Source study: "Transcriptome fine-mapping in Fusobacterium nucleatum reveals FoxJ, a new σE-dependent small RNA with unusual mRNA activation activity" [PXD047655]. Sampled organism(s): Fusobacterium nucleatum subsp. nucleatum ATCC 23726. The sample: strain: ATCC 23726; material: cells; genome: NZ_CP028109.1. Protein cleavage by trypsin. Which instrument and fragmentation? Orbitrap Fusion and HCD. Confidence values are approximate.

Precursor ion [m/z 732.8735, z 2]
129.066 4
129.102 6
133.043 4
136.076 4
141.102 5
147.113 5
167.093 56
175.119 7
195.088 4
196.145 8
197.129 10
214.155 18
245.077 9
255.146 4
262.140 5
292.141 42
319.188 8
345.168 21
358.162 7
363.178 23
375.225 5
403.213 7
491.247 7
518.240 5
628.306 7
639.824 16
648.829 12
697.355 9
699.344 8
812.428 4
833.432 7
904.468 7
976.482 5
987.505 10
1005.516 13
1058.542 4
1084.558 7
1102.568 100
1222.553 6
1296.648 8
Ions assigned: 175.119 = y1 +R | 833.432 = y8 | 904.468 = y9 +A | 1005.516 = y10 +T | 1102.568 = y11 +P | 1296.648 = y12 +H[Carbamidomethyl] | 648.829 = y12++ | 697.355 = y13++ +P | 363.178 = b3 +APH[Carbamidomethyl] | 987.505 = y10-H2O | 1084.558 = y11-H2O | 639.824 = y12-H2O++ | 141.102 = a2 | 129.066 = int. AG | 292.141 = int. PH[Carbamidomethyl] | 133.043 = Imm-C(cam)
Assignment: APH[Carbamidomethyl]PTAGVTAIGC[Carbamidomethyl]R
Conf.: 90%
Runners-up: none in contention
Mods: carbamidomethylation on H3 and carbamidomethylation on C13; Chemical formula: C61H101N21O19S; Calculated mass: 1463.7303 Da; Share of listed intensity explained: 55%; Species: Fusobacterium nucleatum; Measured neutral mass: 1463.732 Da; Residues whose order the peaks leave open: G7-C13